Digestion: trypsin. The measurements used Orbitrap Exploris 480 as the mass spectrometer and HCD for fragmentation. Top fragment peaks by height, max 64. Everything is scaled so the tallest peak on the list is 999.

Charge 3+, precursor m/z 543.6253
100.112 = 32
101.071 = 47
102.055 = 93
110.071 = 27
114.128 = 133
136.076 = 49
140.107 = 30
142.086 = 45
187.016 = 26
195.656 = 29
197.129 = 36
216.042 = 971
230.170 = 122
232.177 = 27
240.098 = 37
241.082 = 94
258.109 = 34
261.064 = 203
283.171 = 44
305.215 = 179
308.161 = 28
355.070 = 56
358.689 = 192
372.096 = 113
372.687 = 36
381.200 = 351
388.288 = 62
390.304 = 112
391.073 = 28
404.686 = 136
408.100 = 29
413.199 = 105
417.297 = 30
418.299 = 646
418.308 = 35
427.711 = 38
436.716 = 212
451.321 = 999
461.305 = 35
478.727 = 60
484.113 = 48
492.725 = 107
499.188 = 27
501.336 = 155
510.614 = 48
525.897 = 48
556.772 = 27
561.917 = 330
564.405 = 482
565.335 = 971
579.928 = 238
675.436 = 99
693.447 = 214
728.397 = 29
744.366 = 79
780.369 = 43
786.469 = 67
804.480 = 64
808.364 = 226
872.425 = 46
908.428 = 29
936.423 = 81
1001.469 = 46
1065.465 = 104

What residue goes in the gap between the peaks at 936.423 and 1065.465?
The distance between the peaks is 129.042, which fits the residue mass of glutamate (E), 129.043.

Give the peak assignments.
- y1 +K[TMTpro], 451.321
- y2 +L, 564.405
- y3 +E, 693.447
- b1 +[TMTpro]-L, 418.299
- b2 +M[Oxidation], 565.335
- b3 +Y[Phospho], 808.364
- b4 +Q, 936.423
- b5 +E, 1065.465
- y3-18, 675.436
- y4-17, 804.480
- b2-64, 501.336
- b3-64, 744.366
- b4-64, 872.425
- b5-64, 1001.469
- a1, 390.304
- a3, 780.369
- a4, 908.428
- internal QE-18, 240.098
- internal QE, 258.109
- internal Y[Phospho]Q, 372.096
- internal M[Oxidation]Y[Phospho], 391.073
- Q immonium, 101.071
- E immonium, 102.055
- Y immonium, 136.076
- Y(ph) immonium, 216.042
- intact tag, 305.215

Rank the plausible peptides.
[TMTpro]-LM[Oxidation]Y[Phospho]QELK[TMTpro]
Assignment confidence: 99%